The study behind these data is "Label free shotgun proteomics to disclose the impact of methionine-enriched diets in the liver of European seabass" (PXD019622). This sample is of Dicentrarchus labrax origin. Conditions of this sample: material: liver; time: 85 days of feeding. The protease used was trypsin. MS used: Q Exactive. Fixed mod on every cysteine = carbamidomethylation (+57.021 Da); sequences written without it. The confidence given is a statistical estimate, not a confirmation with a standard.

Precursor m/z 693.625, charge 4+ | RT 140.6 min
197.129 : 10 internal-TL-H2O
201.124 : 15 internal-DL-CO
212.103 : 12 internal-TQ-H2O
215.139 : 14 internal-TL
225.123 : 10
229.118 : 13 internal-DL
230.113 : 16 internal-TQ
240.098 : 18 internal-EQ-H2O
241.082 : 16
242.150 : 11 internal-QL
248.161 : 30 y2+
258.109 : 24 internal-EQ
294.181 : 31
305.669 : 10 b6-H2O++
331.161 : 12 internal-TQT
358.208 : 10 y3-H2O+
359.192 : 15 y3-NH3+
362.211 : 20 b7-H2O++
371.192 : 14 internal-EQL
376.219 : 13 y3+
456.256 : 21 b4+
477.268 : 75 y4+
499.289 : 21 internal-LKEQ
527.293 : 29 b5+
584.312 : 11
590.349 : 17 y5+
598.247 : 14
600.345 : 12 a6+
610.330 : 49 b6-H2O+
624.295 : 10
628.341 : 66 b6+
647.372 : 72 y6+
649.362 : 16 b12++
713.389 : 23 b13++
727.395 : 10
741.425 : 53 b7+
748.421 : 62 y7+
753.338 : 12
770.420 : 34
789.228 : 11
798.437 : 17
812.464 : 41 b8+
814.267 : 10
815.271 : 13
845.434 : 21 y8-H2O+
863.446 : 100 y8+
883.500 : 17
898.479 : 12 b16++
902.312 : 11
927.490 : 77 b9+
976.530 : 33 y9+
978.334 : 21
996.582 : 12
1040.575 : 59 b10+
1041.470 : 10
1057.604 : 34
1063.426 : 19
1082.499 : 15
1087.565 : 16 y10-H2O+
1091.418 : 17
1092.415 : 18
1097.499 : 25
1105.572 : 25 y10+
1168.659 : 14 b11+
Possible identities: {"RGLEATLADLKEQLQELDTGITQTK": "high"}
Formula: C118H203N33O43
Theoretical neutral mass: 2770.4713 Da
Matched intensity: 75%
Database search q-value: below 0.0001
Protein: Lamin B1 (lmnb1, A0A8P4JWV4)
Species: Dicentrarchus labrax
Residues whose order the peaks leave open: R1-E4, L14-Q15, T24-K25